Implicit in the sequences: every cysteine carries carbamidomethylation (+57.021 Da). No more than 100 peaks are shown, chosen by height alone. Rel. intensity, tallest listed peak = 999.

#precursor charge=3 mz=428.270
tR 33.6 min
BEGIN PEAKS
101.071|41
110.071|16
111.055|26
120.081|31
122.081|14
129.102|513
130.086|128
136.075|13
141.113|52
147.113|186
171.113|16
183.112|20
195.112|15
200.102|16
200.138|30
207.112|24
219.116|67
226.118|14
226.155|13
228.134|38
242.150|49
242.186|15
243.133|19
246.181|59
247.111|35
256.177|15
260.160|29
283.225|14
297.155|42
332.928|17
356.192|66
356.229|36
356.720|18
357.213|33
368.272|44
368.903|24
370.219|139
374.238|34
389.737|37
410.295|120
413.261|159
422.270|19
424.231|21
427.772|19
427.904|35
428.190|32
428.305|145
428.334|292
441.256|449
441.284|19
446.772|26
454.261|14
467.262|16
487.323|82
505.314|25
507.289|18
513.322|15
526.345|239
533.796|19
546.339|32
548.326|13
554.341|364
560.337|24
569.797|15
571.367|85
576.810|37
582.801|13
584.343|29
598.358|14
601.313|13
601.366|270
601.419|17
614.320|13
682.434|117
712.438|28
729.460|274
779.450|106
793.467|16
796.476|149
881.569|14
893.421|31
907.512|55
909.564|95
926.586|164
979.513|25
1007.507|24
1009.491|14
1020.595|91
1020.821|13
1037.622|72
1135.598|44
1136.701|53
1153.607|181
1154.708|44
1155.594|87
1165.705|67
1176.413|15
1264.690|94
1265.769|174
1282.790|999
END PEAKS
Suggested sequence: RVNALKNLQVK (firm)
Modifications: none | Elemental formula: C56H103N19O15 | Monoisotopic mass: 1281.7881 Da | Share of listed intensity explained: 66% | Bond coverage: 9 of 10 | Protein match: Nucleosome assembly protein 1-like 1 (NAP1L1, P55209) | Taxon: Homo sapiens | Observed mass: 1281.788 Da | Residues whose order the peaks leave open: R1-V2
Peak assignments: 101.071 = imm. Q | 120.081 = b2-NH3^2 | 129.102 = y1-H2O | 130.086 = y1-NH3 | 147.113 = y1 | 200.138 = internal NL-CO | 228.134 = internal NL | 242.150 = internal LQ | 242.186 = internal LK | 246.181 = y2 | 256.177 = b2 | 356.192 = internal NLQ | 356.229 = y3-H2O | 356.720 = y6-NH3^2 | 357.213 = y3-NH3 | 370.219 = b3 | 374.238 = y3 | 389.737 = b7-H2O^2 | 413.261 = y7-NH3^2 | 422.270 = precursor-H2O^3 | 424.231 = b4-NH3 | 441.256 = b4 | 446.772 = b8-NH3^2 | 487.323 = y4 | 526.345 = a5 | 554.341 = b5 | 560.337 = b10-NH3^2 | 584.343 = y5-NH3 | 601.366 = y5 | 682.434 = b6 | 712.438 = y6-NH3 | 729.460 = y6 | 779.450 = b7-NH3 | 796.476 = b7 | 881.569 = a8 | 909.564 = b8 | 1020.595 = b9-NH3 | 1037.622 = b9 | 1282.790 = precursor

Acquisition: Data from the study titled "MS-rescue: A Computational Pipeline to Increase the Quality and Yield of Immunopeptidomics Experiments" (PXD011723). The origin of the sample is Homo sapiens. There was no protease digestion in this experiment. For these measurements the instrument was Orbitrap Fusion Lumos.